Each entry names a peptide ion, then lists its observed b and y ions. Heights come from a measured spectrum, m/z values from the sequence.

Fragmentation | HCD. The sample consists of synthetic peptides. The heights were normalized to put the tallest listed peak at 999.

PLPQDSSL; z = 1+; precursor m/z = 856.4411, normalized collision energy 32
"211.144","70" = b2
"219.134","20" = y2
"308.197","10" = b3
"436.255","30" = b4
"549.251","50" = y5
"551.282","30" = b5
"638.314","20" = b6
"646.304","999" = y6
"759.388","50" = y7

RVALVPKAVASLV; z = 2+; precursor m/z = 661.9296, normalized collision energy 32
"118.086","10" = y1
"231.170","70" = y2
"318.202","20" = y3
"318.713","20" = b6 2+
"327.214","20" = b3
"382.761","10" = b7 2+
"389.239","20" = y4
"418.279","140" = b8 2+
"440.298","120" = b4
"467.813","80" = b9 2+
"488.308","30" = y5
"503.332","40" = b10 2+
"539.366","999" = b5
"546.848","60" = b11 2+
"603.390","90" = b12 2+
"636.419","20" = b6
"764.514","80" = b7
"784.493","50" = y8
"835.551","70" = b8
"934.620","60" = b9
"1005.657","40" = b10

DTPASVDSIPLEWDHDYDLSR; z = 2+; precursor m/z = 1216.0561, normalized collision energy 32
"175.119","40" = y1
"262.151","70" = y2
"314.135","40" = b3
"375.235","250" = y3
"385.172","150" = b4
"472.204","90" = b5
"490.262","60" = y4
"571.272","70" = b6
"653.325","310" = y5
"668.284","70" = y10 2+
"768.352","90" = y6
"773.352","320" = y12 2+
"886.415","30" = b9
"905.411","470" = y7
"1020.438","170" = y8
"1108.019","120" = y19 2+
"1206.517","190" = y9
"1335.560","40" = y10
"1448.644","30" = y11
"1545.697","999" = y12

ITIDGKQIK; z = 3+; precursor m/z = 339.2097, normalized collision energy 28
"147.113","80" = y1
"215.139","180" = b2
"260.197","40" = y2
"287.190","130" = y5 2+
"344.703","120" = y6 2+
"388.255","90" = y3
"401.245","130" = y7 2+
"451.769","170" = y8 2+
"516.350","30" = y4
"573.372","250" = y5
"688.399","999" = y6
"756.425","20" = b7
"801.483","40" = y7

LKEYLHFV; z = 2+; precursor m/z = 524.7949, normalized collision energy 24
"118.086","90" = y1
"242.186","400" = b2
"265.155","230" = y2
"371.229","130" = b3
"392.721","190" = b6 2+
"402.214","150" = y3
"466.255","480" = b7 2+
"468.253","380" = y7 2+
"515.298","100" = y4
"647.376","60" = b5
"678.361","220" = y5
"784.435","270" = b6
"807.404","999" = y6
"935.499","120" = y7

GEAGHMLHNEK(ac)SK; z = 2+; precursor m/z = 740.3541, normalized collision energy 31
"234.145","140" = y2
"404.250","130" = y3
"452.189","150" = b5
"583.293","320" = y9 2+
"611.803","190" = y10 2+
"623.785","150" = b11 2+
"647.336","999" = y5
"667.301","170" = b12 2+
"696.313","140" = b7
"784.395","539" = y6
"897.479","420" = y7
"1028.519","300" = y8
"1076.458","340" = b10
"1246.563","160" = b11

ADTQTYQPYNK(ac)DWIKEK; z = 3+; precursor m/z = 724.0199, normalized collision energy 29
"147.113","80" = y1
"187.071","230" = b2
"276.155","100" = y2
"288.119","80" = b3
"404.250","170" = y3
"416.178","30" = b4
"517.225","60" = b5
"517.334","60" = y4
"551.798","50" = y8 2+
"633.330","20" = y9 2+
"680.289","20" = b6
"681.856","999" = y10 2+
"703.414","150" = y5
"745.886","80" = y11 2+
"818.441","140" = y6
"827.417","190" = y12 2+
"877.941","340" = y13 2+
"941.970","50" = y14 2+
"988.546","80" = y7
"992.494","80" = y15 2+
"1050.008","20" = y16 2+
"1102.589","150" = y8
"1265.652","50" = y9
"1362.705","500" = y10

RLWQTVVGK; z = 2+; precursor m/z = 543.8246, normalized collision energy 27
"147.113","250" = y1
"204.134","999" = y2
"270.192","20" = b2
"292.669","20" = b4 2+
"303.203","609" = y3
"343.193","120" = b5 2+
"392.727","90" = b6 2+
"402.271","50" = y4
"442.261","30" = b7 2+
"456.272","40" = b3
"470.772","10" = b8 2+
"503.319","70" = y5
"584.330","130" = b4
"631.377","20" = y6
"685.378","270" = b5
"784.446","829" = b6
"883.515","969" = b7
"930.541","30" = y8
"940.536","330" = b8

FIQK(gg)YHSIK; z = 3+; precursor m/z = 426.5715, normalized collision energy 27
"147.113","500" = y1
"260.197","150" = y2
"261.160","390" = b2
"324.179","70" = y5 2+
"347.229","380" = y3
"389.218","60" = b3
"445.248","290" = y6 2+
"484.288","410" = y4
"509.277","749" = y7 2+
"565.819","999" = y8 2+
"647.351","460" = y5
"889.489","340" = y6
"1017.548","80" = y7

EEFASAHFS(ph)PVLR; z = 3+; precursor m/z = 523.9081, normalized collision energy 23
"175.119","60" = y1
"242.666","20" = y4 2+
"259.092","120" = b2
"288.203","50" = y2
"399.699","10" = y6 2+
"406.161","10" = b3
"460.201","20" = b8 2+
"468.229","120" = y7 2+
"484.324","100" = y4
"503.747","280" = y8 2+
"547.263","999" = y9 2+
"582.782","779" = y10 2+
"651.323","20" = y5
"656.316","759" = y11 2+
"720.837","30" = y12 2+
"798.391","40" = y6
"935.450","20" = y7

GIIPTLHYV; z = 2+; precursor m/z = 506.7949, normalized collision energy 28
"118.086","30" = y1
"171.113","220" = b2
"281.150","30" = y2
"284.197","110" = b3
"365.200","519" = y6 2+
"418.208","130" = y3
"421.742","80" = y7 2+
"531.293","50" = y4
"632.340","70" = y5
"729.393","999" = y6
"842.477","100" = y7

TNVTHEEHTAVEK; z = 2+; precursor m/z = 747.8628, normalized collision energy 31
"147.113","210" = y1
"216.098","999" = b2
"276.155","470" = y2
"315.166","300" = b3
"375.224","250" = y3
"416.214","110" = b4
"446.261","200" = y4
"474.712","140" = b8 2+
"525.236","290" = b9 2+
"540.259","350" = y9 2+
"547.309","200" = y5
"553.273","120" = b5
"560.755","569" = b10 2+
"590.783","390" = y10 2+
"610.289","300" = b11 2+
"640.318","360" = y11 2+
"674.810","240" = b12 2+
"682.315","170" = b6
"684.367","190" = y6
"697.339","80" = y12 2+
"811.358","230" = b7
"813.410","180" = y7
"942.453","430" = y8
"948.417","120" = b8
"1049.465","110" = b9
"1079.512","559" = y9
"1120.502","190" = b10
"1180.559","390" = y10
"1219.570","290" = b11
"1279.628","110" = y11
"1348.613","100" = b12

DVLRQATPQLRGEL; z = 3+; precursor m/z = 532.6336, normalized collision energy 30
"132.102","30" = y1
"215.103","180" = b2
"306.677","40" = b5 2+
"342.195","90" = b6 2+
"392.719","130" = b7 2+
"406.735","829" = y7 2+
"457.259","50" = y8 2+
"474.267","70" = y4
"484.288","40" = b4
"505.275","30" = b9 2+
"587.351","220" = y5
"612.346","100" = b5
"634.857","70" = y11 2+
"683.383","340" = b6
"691.399","370" = y12 2+
"715.410","170" = y6
"732.900","120" = b13 2+
"784.431","360" = b7
"812.462","999" = y7
"913.510","30" = y8